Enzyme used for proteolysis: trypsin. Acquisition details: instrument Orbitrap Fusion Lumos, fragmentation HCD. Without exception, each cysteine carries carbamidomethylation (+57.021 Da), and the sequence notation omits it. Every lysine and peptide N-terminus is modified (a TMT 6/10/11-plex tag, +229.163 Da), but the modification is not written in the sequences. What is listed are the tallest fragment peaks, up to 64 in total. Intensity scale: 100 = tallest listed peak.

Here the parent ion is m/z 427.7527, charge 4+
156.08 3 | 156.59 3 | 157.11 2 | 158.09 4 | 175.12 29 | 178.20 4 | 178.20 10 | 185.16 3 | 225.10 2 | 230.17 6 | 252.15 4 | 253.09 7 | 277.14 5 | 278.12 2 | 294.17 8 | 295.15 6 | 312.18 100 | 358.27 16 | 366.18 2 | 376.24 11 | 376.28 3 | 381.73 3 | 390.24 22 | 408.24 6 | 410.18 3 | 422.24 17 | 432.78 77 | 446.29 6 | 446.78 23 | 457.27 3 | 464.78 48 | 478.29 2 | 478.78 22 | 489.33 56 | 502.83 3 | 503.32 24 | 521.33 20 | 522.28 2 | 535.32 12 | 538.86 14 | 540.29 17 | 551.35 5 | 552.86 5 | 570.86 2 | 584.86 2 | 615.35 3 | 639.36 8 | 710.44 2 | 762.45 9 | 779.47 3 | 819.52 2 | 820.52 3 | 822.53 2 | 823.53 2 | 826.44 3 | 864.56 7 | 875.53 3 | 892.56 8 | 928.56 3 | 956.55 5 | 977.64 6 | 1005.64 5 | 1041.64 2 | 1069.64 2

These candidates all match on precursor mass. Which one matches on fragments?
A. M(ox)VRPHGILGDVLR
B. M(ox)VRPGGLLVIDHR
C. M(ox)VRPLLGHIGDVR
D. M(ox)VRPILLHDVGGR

Answer: B, M(ox)VRPGGLLVIDHR. Matched b and y ions per candidate: 1 for A, 11 for B, 1 for C and 1 for D.

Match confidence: 95%
Assigned peaks:
ion	m/z
y1+ +R	175.12
y2+ +H	312.18
y2++	156.59
y4+ +ID	540.29
y5+ +V	639.36
b6++	422.24
b7+ +L	956.55
b7++	478.78
b8+ +L	1069.64
b8++	535.32
b9++ +V	584.86
y1-H2O+	157.11
y1-NH3+	158.09
y2-H2O+	294.17
y2-NH3+	295.15
y3-NH3+	410.18
y4-H2O+	522.28
b3-NH3+	615.35
b6-CH4SO+	779.47
b6-NH3+	826.44
b7-CH4SO+	892.56
b8-CH4SO+	1005.64
a7+	928.56
a8+	1041.64
int(IDH)	366.18
tag ion	230.17